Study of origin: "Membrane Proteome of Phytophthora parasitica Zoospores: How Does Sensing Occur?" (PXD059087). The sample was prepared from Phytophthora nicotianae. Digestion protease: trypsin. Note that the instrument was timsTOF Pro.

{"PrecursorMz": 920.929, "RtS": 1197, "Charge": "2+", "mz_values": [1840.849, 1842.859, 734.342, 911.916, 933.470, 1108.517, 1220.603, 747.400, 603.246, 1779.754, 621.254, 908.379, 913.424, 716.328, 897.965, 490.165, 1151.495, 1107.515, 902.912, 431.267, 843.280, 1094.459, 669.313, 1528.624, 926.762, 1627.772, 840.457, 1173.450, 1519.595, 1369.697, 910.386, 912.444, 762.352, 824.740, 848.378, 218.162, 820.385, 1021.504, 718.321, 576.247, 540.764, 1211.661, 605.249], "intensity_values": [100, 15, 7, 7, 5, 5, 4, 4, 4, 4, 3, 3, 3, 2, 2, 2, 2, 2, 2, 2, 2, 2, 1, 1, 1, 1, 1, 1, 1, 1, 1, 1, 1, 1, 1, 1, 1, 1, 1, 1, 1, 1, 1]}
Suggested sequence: GTM[Oxidation]DSILC[Propionamide]GEGSTANVAK - weak, 40%
Ion assignments:
431.267 y4
747.400 y8
933.470 y10
1107.515 y11
1220.603 y12
621.254 b6
734.342 b7
908.379 b8
1094.459 b10
490.165 b5-H2O
603.246 b6-H2O
716.328 b7-H2O
911.916 prec-H2O++
1840.849 prec